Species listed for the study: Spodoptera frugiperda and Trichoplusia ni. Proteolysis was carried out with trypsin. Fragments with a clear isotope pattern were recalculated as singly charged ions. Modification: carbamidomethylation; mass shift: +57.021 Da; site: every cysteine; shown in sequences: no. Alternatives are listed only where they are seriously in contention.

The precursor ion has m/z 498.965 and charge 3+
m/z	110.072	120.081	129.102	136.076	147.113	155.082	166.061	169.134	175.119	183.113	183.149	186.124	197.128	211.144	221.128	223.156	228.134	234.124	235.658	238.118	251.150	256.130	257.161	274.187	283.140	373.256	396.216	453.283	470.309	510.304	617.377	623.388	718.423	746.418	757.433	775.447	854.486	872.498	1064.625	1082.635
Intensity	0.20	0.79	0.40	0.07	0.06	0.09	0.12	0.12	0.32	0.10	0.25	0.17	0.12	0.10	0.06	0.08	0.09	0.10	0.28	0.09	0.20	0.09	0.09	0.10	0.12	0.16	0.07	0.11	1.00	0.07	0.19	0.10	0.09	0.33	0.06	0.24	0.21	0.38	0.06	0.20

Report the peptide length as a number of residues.
Length: 14 residues.

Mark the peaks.
175.119 = y1 +R, 274.187 = y2 +V, 373.256 = y3 +V, 470.309 = y4 +P, 235.658 = y4^2, 617.377 = y5 +F, 718.423 = y6 +T, 775.447 = y7 +G, 872.498 = y8 +P, 1082.635 = y10 +PI, 228.134 = b2 +LN, 510.304 = b5 +GKP, 623.388 = b6 +I, 453.283 = y4-NH3, 757.433 = y7-H2O, 854.486 = y8-H2O, 1064.625 = y10-H2O, 257.161 = a3, 155.082 = int. PG, 169.134 = int. PV-CO, 183.149 = int. PI-CO, 186.124 = int. GK, 197.128 = int. PV, 211.144 = int. PI, 238.118 = int. PGT-H2O, 256.130 = int. PGT, 120.081 = F immonium

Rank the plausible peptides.
LNGKPIPGTFPVVR
Assignment confidence: high